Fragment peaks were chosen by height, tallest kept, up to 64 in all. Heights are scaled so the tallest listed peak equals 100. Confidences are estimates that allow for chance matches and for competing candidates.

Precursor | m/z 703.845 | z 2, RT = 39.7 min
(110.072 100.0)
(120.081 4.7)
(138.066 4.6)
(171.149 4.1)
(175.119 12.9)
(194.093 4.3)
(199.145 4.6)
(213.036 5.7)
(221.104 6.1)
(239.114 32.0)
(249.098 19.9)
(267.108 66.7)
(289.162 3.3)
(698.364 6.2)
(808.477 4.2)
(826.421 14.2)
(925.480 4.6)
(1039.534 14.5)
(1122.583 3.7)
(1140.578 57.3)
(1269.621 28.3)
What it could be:
1. HETNVQTFFQR (very high)
Modified residues: none
Elemental formula: C62H91N19O19
Backbone bonds with an ion: 7 of 10
Order taken from the database: T7-Q10
Fragment ions: 110.072 [imm. H], 120.081 [imm. F], 175.119 [y1+], 239.114 [a2+], 249.098 [b2-H2O+], 267.108 [b2+], 698.364 [y5+], 826.421 [y6+], 925.480 [y7+], 1039.534 [y8+], 1122.583 [y9-H2O+], 1140.578 [y9+], 1269.621 [y10+]

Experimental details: The sample is from Microbacterium sp. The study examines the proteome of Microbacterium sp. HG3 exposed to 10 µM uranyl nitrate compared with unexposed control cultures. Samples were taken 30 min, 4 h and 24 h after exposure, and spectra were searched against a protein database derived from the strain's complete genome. The peptides result from digestion with trypsin. Instrument: Q Exactive HF.